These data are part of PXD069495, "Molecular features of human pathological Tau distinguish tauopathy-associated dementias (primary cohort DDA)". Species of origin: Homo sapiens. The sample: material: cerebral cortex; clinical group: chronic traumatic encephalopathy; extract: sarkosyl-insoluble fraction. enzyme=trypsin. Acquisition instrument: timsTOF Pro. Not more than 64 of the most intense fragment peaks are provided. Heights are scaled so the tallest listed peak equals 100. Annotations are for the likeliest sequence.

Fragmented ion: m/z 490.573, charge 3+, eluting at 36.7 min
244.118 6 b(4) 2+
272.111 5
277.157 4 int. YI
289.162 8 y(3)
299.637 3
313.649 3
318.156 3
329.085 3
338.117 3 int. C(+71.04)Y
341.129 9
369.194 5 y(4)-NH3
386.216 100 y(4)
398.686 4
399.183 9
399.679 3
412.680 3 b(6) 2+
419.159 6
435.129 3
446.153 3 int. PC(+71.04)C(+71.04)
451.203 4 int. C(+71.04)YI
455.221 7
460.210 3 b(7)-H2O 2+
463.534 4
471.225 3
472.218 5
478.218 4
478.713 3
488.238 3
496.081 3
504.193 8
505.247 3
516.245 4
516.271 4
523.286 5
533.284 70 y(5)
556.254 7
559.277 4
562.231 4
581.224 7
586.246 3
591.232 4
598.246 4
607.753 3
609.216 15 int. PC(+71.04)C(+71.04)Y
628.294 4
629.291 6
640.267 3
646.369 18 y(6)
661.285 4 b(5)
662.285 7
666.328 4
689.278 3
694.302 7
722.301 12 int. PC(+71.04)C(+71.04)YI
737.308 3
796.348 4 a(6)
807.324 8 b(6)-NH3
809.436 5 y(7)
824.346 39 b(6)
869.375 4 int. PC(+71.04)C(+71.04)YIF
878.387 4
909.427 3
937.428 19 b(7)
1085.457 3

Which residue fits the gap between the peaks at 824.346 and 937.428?
The separation is 113.082, consistent with leucine or isoleucine (L/I) at residue mass 113.084.

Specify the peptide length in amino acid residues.
The peptide is 12 residues long.

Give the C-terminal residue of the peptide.
R = arginine.

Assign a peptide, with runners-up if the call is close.
SKPC(+71.04)C(+71.04)YIFPGGR
P(correct): 99%
Alternatives: none

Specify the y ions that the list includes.
y3, y4, y5, y6 and y7.